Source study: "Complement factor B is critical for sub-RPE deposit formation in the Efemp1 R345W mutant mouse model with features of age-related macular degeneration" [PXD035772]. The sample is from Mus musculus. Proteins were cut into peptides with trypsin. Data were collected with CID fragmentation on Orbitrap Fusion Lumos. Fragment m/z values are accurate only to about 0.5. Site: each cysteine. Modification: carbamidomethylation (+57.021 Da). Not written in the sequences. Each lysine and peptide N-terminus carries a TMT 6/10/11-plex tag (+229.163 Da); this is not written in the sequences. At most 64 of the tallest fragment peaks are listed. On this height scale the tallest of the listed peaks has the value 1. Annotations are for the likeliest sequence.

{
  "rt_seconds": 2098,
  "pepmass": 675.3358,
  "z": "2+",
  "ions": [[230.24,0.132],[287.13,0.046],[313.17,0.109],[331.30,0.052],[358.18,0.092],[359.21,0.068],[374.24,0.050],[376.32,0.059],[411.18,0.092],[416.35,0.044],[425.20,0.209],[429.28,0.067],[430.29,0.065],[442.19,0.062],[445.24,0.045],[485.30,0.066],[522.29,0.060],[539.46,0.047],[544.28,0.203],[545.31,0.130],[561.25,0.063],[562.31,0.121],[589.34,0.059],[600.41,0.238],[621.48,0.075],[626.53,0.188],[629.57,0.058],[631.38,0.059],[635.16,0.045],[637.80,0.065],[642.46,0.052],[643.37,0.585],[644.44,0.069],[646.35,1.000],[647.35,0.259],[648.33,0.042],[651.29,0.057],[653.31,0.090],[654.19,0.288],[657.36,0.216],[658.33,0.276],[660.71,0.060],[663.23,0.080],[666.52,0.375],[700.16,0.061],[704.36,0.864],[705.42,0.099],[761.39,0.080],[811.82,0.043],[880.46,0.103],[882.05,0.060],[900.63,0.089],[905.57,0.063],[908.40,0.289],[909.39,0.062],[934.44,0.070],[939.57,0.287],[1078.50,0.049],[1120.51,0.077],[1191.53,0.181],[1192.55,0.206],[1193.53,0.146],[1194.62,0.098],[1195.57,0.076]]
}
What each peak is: y4 at 442.19 | y6 at 646.35 | y9 at 905.57 | b1 at 287.13 | b2 at 374.24 | b3 at 445.24 | b6 at 704.36 | b8 at 908.40 | b10 at 1078.50 | a5 at 561.25 | a8 at 880.46 | precursor-H2O++ at 666.52 | y6 M+1 at 647.35 | b6 M+1 at 705.42 | b8 M+1 at 909.39
Top candidate: GSAGSDGFP[Oxidation]GPR
Match probability: 0.70
Observed mass: 1348.657 Da